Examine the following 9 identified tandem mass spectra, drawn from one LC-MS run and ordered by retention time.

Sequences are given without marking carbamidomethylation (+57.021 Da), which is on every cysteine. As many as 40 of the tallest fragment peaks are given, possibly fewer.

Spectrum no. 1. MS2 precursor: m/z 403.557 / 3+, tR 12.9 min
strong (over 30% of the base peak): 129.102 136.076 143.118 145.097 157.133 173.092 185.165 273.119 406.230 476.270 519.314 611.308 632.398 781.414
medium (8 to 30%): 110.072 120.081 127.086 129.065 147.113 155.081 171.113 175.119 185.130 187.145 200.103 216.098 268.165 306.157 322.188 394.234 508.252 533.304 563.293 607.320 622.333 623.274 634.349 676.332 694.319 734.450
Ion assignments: 175.12 = y1 | 611.31 = y5 | 306.16 = y5++ | 781.41 = y7 | 185.17 = a2 | 268.17 = internal GIP | 273.12 = internal SQG | 110.07 = immonium H
Best candidate: IVSQGIPMHAR, 90%
PTMs: none

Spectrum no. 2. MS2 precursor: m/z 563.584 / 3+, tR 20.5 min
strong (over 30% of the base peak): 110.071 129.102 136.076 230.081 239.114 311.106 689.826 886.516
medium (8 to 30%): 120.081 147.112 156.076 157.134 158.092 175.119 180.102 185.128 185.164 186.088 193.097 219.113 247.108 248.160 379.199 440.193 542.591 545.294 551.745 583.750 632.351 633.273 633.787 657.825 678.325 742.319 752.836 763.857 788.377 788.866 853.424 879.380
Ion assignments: 175.12 = y1 | 742.32 = y6 | 879.38 = y7 | 440.19 = y7++ | 583.75 = y10++ | 689.83 = y12++ | 311.11 = b2 | 158.09 = y1-NH3 | 678.33 = y6-CH4SO | 657.83 = y12-CH4SO++ | 247.11 = b2-CH4SO | 110.07 = immonium H | 120.08 = immonium F | 136.08 = immonium Y
Best candidate: YM[Oxidation]LVATDHGSFM[Oxidation]ER, 90%
PTMs: oxidation on M2 and oxidation on M12

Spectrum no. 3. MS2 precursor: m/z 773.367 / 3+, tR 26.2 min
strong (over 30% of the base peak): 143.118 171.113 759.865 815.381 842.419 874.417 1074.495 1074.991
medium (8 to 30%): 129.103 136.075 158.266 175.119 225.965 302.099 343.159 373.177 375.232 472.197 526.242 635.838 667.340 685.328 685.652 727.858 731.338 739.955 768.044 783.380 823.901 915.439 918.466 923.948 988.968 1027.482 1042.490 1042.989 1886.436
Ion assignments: 175.12 = y1 | 918.47 = y7 | 731.34 = y12++ | 759.87 = y13++ | 823.90 = y14++ | 874.42 = y15++ | 923.95 = y16++ | 1074.50 = y19++ | 171.11 = b2 | 343.16 = b4 | 472.20 = b5 | 727.86 = y13-CH4SO++ | 815.38 = y14-NH3++ | 842.42 = y15-CH4SO++ | 915.44 = y16-NH3++ | 1042.49 = y19-CH4SO++ | 143.12 = a2 | 302.10 = internal GDE | 1042.99 = y19-CH4SO++ isotope | 1074.99 = y19++ isotope
Best candidate: AVGDEVTQGQTDAQHM[Oxidation]FLAQR, 90%
PTMs: oxidation on M16

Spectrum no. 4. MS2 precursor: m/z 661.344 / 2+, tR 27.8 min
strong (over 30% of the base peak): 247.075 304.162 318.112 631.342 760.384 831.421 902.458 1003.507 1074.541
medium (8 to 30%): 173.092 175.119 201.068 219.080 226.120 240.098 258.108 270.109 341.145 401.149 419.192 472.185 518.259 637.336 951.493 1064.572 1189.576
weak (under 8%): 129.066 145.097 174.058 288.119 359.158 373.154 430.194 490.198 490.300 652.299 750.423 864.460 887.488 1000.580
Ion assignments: 175.12 = y1 | 490.30 = y4 | 637.34 = y5 | 750.42 = y6 | 864.46 = y7 | 951.49 = y8 | 1064.57 = y9 | 258.11 = b2 | 887.49 = y8-CH4SO | 1000.58 = y9-CH4SO | 240.10 = b2-H2O
Best candidate: EQLSNLM[Oxidation]TTLR, 90%
PTMs: oxidation on M7
Likely also present: MDATAAELVDER/2 at m/z 660.81, with 247.08 = b2 | 304.16 = y2 | 318.11 = b3 | 419.19 = y3 | 490.20 = b5 | 518.26 = y4 | 631.34 = y5 | 760.38 = y6 | 831.42 = y7 | 902.46 = y8 | 1003.51 = y9 | 1074.54 = y10 | 1189.58 = y11

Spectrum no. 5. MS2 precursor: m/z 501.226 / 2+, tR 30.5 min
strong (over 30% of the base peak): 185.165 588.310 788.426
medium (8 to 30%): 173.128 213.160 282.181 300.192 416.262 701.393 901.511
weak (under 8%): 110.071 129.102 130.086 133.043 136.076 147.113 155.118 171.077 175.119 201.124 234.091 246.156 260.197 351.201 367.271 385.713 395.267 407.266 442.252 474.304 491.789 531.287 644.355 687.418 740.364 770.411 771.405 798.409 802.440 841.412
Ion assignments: 147.11 = y1 | 260.20 = y2 | 407.27 = y3 | 740.36 = y6 | 841.41 = y7 | 129.10 = y1-H2O | 130.09 = y1-NH3 | 133.04 = a1 | 234.09 = a2
Best candidate: CTSMDFLK, 90%
PTMs: only the fixed ones | Source protein: 2',3'-cyclic-nucleotide 3'-phosphodiesterase (cnp, A0A8D3A4N8) | Location: 549-556
Likely also present: VLSIGDGIAR/2 at m/z 500.79, with 175.12 = y1 | 213.16 = b2 | 246.16 = y2 | 300.19 = b3 | 416.26 = y4 | 531.29 = y5 | 588.31 = y6 | 701.39 = y7 | 788.43 = y8 | 901.51 = y9

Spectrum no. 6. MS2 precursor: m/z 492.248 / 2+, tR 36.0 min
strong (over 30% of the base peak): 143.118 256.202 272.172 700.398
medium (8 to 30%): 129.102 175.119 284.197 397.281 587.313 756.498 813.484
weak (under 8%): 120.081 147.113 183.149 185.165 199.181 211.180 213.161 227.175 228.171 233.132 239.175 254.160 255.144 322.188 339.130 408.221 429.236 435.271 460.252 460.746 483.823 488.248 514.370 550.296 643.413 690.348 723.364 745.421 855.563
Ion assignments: 147.11 = y1 | 408.22 = y4 | 723.36 = y7 | 129.10 = y1-H2O | 233.13 = a2 | 120.08 = immonium F
Best candidate: M[Oxidation]LSLDFGGK, 90%
PTMs: oxidation on M1
Likely also present: KVLEILLR/2 at m/z 492.33, with 175.12 = y1 | 228.17 = b2 | 514.37 = y4 | 643.41 = y5 | 756.50 = y6 | 855.56 = y7

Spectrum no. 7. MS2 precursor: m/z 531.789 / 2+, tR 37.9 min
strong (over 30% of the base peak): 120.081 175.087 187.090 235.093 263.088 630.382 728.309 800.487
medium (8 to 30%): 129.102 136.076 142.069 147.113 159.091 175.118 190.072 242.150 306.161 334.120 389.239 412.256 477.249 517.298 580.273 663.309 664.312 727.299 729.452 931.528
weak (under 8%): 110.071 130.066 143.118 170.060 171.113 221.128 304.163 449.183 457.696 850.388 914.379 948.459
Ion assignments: 147.11 = y1 | 389.24 = y3 | 517.30 = y4 | 630.38 = y5 | 729.45 = y6 | 800.49 = y7 | 931.53 = y8 | 263.09 = b2 | 129.10 = y1-H2O | 235.09 = a2 | 143.12 = internal AV-CO | 171.11 = internal AV | 242.15 = internal IQ | 412.26 = internal AVIQ
Best candidate: MMAVIQIEK, 99%
PTMs: none

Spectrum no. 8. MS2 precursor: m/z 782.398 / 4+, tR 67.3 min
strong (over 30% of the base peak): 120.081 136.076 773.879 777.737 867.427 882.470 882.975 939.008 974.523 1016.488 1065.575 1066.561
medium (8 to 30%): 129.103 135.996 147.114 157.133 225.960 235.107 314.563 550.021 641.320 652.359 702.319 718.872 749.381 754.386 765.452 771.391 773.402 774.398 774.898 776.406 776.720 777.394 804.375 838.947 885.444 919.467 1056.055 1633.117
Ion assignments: 147.11 = y1 | 1065.58 = y10 | 838.95 = y15++ | 882.47 = y16++ | 939.01 = y17++ | 974.52 = y18++ | 1056.06 = y19++ | 771.39 = b8 | 885.44 = b9 | 1016.49 = b10 | 129.10 = y1-H2O | 773.40 = y14-H2O++ | 867.43 = b9-H2O | 157.13 = a2 | 235.11 = internal YA | 136.08 = immonium Y | 882.98 = y16++ isotope
Best candidate: LAESADLANMYAISLQEQLPHGAQDVITK, 90%
PTMs: none | Source protein: Putative apolipoprotein A-IV-like (LOC118312721, A0A2U9AXK0) | Location: 67-95

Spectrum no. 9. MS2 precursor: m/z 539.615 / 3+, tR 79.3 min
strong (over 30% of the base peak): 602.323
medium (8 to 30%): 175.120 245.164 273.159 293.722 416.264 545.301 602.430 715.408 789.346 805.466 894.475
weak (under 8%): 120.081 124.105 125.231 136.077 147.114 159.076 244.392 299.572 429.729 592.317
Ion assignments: 175.12 = y1 | 416.26 = y3 | 545.30 = y4 | 273.16 = y4++ | 602.32 = y5 | 715.41 = y6 | 789.35 = b7
Best candidate: VDMNLTDLLGELQR, 90%
PTMs: none

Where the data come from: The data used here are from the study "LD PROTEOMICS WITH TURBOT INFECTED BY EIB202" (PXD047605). Sample species: Scophthalmus maximus. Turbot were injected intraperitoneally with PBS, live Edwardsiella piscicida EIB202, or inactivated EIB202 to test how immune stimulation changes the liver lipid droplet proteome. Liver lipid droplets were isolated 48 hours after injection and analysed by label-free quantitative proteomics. The protease used was trypsin. Acquisition details: instrument Q Exactive HF, fragmentation HCD.